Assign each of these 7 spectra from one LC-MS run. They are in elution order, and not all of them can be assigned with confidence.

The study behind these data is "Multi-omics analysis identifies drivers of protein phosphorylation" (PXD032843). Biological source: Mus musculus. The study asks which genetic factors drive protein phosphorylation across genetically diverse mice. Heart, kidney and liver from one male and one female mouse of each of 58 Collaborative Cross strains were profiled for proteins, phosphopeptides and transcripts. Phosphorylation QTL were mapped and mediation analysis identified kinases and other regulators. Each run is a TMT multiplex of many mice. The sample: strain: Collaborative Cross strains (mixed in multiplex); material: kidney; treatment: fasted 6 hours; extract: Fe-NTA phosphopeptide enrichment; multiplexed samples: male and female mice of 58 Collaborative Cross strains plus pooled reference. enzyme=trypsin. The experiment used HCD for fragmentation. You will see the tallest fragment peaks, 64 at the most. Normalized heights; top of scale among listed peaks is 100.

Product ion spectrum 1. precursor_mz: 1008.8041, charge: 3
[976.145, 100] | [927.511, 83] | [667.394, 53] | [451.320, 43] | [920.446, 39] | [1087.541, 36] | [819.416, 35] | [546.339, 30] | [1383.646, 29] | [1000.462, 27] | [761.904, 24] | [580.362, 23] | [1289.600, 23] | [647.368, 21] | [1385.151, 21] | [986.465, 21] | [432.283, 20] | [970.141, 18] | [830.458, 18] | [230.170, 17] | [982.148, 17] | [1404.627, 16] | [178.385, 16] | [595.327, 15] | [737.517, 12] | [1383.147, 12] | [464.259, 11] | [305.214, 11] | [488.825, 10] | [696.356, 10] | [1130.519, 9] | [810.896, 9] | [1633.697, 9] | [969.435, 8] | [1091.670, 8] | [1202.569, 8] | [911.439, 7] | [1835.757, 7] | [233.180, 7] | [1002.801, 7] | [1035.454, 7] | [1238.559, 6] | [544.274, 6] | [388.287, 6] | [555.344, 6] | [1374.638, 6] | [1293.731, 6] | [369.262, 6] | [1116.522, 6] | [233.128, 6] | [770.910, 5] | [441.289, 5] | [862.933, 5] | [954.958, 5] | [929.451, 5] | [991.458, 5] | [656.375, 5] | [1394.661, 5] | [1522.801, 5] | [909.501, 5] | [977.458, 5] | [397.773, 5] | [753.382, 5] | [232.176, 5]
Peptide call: [TMTpro]-K[TMTpro]GS[Phospho]LDSDNDDSDC[Carbamidomethyl]PYSEK[TMTpro]
Posterior probability: 0.99
Lower-ranked matches: none
Mods: a TMTpro tag on the N-terminus, a TMTpro tag on K1, phosphorylation on S3, carbamidomethylation on C13 and a TMTpro tag on K18
Precursor error: +0.5 ppm
Bond coverage: 14 of 17
Source protein: Electrogenic sodium bicarbonate cotransporter 1 (Slc4a4, O88343)
Fragment assignments: 451.320 y1 | 580.362 y2 | 667.394 y3 | 830.458 y4 | 927.511 y5 | 464.259 y5²⁺ | 1087.541 y6 | 544.274 y6²⁺ | 1202.569 y7 | 1289.600 y8 | 1404.627 y9 | 1633.697 y11 | 1835.757 y13 | 737.517 b1 | 369.262 b1²⁺ | 397.773 b2²⁺ | 595.327 b5²⁺ | 696.356 b7²⁺ | 753.382 b8²⁺ | 810.896 b9²⁺ | 969.435 b12²⁺ | 909.501 y5-H2O | 432.283 b3-H3PO4²⁺ | 488.825 b4-H3PO4²⁺ | 1091.670 b5-H3PO4 | 546.339 b5-H3PO4²⁺ | 1293.731 b7-H3PO4 | 647.368 b7-H3PO4²⁺ | 1522.801 b9-H3PO4 | 761.904 b9-H3PO4²⁺ | 819.416 b10-H3PO4²⁺ | 862.933 b11-H3PO4²⁺ | 920.446 b12-H3PO4²⁺ | 1000.462 b13-H3PO4²⁺ | 1130.519 b15-H3PO4²⁺ | 1238.559 b17-H3PO4²⁺ | 976.145 parent-H3PO4³⁺ | 1002.801 parent-H2O³⁺ | 305.214 intact tag

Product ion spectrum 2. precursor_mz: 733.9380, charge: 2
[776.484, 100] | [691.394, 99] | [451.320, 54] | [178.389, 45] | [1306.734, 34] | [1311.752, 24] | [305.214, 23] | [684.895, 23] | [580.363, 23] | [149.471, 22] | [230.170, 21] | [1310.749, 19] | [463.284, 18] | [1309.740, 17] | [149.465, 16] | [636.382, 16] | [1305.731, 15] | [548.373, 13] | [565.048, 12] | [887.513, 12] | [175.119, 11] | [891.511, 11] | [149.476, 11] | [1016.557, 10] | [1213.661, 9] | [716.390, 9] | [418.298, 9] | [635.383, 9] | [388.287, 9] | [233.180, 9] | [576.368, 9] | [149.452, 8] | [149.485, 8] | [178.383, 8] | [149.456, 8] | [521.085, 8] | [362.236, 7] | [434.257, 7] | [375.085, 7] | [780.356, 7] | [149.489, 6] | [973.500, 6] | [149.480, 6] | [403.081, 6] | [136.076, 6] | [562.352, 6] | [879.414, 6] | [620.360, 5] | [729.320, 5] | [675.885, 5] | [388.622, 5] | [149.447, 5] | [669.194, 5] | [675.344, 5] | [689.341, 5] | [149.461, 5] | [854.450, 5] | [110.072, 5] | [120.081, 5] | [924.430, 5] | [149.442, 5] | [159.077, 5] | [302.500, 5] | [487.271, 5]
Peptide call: [TMTpro]-GTLDPVEK[TMTpro]
Posterior probability: 0.90
Lower-ranked matches: none
Mods: a TMTpro tag on the N-terminus and a TMTpro tag on K8
Precursor error: -1.6 ppm
Bond coverage: 6 of 7
Source protein: Heat shock cognate 71 kDa protein (Hspa8, P63017)
Fragment assignments: 451.320 y1 | 580.363 y2 | 776.484 y4 | 891.511 y5 | 362.236 b1 | 463.284 b2 | 576.368 b3 | 691.394 b4 | 887.513 b6 | 1016.557 b7 | 562.352 y2-H2O | 548.373 a3 | 305.214 intact tag

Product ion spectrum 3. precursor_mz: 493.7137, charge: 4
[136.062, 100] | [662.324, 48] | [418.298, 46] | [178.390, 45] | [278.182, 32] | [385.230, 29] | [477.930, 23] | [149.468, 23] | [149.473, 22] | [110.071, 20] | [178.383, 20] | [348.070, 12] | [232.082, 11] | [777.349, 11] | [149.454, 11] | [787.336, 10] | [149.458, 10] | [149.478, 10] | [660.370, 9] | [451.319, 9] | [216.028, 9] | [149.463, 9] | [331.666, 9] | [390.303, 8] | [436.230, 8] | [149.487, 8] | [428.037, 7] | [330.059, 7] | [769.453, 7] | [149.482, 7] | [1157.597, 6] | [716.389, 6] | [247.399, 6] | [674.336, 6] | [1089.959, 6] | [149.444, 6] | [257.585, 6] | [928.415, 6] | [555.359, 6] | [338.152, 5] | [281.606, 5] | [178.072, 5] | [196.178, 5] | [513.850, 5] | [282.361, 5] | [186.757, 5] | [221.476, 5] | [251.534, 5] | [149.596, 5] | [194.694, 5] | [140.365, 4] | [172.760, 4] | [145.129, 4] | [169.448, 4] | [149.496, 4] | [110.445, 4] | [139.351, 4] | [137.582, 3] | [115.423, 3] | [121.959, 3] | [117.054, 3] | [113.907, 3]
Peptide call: no peptide assigned

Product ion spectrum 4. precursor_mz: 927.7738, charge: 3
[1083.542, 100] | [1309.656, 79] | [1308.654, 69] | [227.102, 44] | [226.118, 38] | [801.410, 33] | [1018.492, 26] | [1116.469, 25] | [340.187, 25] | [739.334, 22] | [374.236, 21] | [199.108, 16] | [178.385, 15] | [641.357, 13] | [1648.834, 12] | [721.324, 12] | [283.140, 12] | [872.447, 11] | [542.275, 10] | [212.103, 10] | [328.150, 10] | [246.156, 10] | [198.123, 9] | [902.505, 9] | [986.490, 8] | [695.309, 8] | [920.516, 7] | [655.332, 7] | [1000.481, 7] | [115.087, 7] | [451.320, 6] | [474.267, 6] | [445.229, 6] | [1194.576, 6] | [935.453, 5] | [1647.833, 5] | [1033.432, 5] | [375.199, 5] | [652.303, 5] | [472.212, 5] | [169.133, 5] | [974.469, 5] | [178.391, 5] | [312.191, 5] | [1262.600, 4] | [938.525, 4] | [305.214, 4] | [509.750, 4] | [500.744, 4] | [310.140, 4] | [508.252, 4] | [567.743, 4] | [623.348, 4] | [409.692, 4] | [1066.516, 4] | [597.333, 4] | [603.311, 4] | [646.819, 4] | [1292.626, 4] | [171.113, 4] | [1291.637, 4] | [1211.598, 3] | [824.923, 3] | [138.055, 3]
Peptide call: [TMTpro]-S[Phospho]PTS[Phospho]PVTPELPQPNAPTEVEAR
Posterior probability: 0.70
Lower-ranked matches: [TMTpro]-S[Phospho]PT[Phospho]SPVTPELPQPNAPTEVEAR, probability 0.25
Source protein: F-box only protein 50 (Nccrp1, G3X9C2)
Fragment assignments for the leading candidate: 246.156 y2 | 375.199 y3 | 474.267 y4 | 603.311 y5 | 801.410 y7 | 872.447 y8 | 986.490 y9 | 1083.542 y10 | 542.275 y10²⁺ | 1211.598 y11 | 1308.654 y12 | 1647.833 y15 | 472.212 b1 | 1033.432 b6 | 1066.516 y10-NH3 | 1194.576 y11-NH3 | 1291.637 y12-NH3 | 652.303 b3-H2O | 739.334 b4-H3PO4 | 935.453 b6-H3PO4 | 1116.469 b7-H2O | 1262.600 b9-H3PO4 | 171.113 int(PT-CO) | 198.123 int(PQ-CO) | 199.108 int(PT) | 212.103 int(PN) | 226.118 int(PQ) | 227.102 int(PE) | 283.140 int(PNA) | 310.140 int(TPE-H2O) | 328.150 int(TPE) | 340.187 int(PEL) | 508.252 int(PQPNA) | 305.214 intact tag | 1292.626 y12-NH3 iso1 | 1309.656 y12 iso1

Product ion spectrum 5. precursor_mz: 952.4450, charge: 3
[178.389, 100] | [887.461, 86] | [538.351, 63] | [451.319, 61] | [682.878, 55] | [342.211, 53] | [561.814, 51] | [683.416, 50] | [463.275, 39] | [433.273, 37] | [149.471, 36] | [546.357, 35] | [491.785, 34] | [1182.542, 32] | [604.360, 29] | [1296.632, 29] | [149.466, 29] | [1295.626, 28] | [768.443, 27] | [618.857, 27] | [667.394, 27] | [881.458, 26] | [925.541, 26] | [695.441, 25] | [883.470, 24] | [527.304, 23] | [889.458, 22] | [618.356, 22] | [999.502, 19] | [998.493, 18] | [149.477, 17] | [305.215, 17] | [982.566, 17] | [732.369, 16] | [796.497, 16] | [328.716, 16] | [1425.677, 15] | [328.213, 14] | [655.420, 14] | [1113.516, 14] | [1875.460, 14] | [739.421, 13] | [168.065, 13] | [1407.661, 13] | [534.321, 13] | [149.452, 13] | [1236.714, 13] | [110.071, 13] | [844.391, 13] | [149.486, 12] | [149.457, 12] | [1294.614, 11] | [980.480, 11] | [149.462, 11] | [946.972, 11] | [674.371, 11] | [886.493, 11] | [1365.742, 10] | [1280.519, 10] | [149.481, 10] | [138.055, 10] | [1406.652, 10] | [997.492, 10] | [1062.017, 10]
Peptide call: [TMTpro]-QLHIEGAS[Phospho]LELS[Phospho]DDDTESK[TMTpro]
Posterior probability: 0.99
Lower-ranked matches: none
Mods: a TMTpro tag on the N-terminus, phosphorylation on S8, phosphorylation on S12 and a TMTpro tag on K19
Precursor error: -1.4 ppm
Bond coverage: 15 of 18
Source protein: Myosin-10 (Myh10, Q61879)
Fragment assignments: 451.319 y1 | 538.351 y2 | 667.394 y3 | 768.443 y4 | 883.470 y5 | 998.493 y6 | 1113.516 y7 | 1280.519 y8 | 433.273 b1 | 546.357 b2 | 683.416 b3 | 342.211 b3²⁺ | 796.497 b4 | 925.541 b5 | 463.275 b5²⁺ | 982.566 b6 | 491.785 b6²⁺ | 527.304 b7²⁺ | 980.480 y6-H2O | 1182.542 y8-H3PO4 | 1295.626 y9-H3PO4 | 561.814 b8-H3PO4²⁺ | 618.356 b9-H3PO4²⁺ | 682.878 b10-H3PO4²⁺ | 739.421 b11-H3PO4²⁺ | 655.420 a3 | 110.071 imm(H) | 305.215 intact tag | 618.857 b9-H3PO4²⁺ iso1 | 999.502 y6 iso1 | 1296.632 y9-H3PO4 iso1

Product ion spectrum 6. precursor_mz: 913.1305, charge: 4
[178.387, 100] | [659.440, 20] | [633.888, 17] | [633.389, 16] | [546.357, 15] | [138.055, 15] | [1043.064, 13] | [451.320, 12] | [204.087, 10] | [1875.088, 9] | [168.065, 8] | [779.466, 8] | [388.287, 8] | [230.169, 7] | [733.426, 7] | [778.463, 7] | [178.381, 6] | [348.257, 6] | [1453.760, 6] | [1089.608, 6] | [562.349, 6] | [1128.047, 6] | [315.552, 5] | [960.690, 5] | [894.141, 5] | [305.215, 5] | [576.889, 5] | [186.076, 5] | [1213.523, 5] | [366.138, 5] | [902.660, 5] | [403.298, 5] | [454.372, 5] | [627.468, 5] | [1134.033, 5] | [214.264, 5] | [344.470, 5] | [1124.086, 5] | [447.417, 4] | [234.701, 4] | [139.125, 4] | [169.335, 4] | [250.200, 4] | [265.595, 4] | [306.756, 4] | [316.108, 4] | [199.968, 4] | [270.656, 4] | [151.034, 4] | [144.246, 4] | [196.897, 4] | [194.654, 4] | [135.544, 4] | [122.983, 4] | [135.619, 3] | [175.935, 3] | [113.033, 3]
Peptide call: no confident match

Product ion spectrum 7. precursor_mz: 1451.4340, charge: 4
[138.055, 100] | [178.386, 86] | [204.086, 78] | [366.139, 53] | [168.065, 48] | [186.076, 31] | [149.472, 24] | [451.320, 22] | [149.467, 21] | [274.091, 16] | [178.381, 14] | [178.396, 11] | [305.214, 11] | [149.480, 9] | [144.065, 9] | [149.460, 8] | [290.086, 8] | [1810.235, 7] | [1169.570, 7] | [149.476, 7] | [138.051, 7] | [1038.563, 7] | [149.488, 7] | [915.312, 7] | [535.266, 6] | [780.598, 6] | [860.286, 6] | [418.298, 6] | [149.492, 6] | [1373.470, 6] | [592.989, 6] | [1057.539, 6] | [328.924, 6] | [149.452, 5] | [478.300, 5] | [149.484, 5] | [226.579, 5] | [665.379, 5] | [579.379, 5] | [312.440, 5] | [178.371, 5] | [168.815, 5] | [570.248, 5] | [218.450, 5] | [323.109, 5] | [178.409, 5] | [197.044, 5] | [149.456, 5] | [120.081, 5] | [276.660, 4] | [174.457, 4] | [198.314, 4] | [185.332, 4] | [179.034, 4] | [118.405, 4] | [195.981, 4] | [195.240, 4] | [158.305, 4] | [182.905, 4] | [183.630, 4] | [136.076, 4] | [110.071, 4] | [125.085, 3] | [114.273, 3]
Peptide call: unknown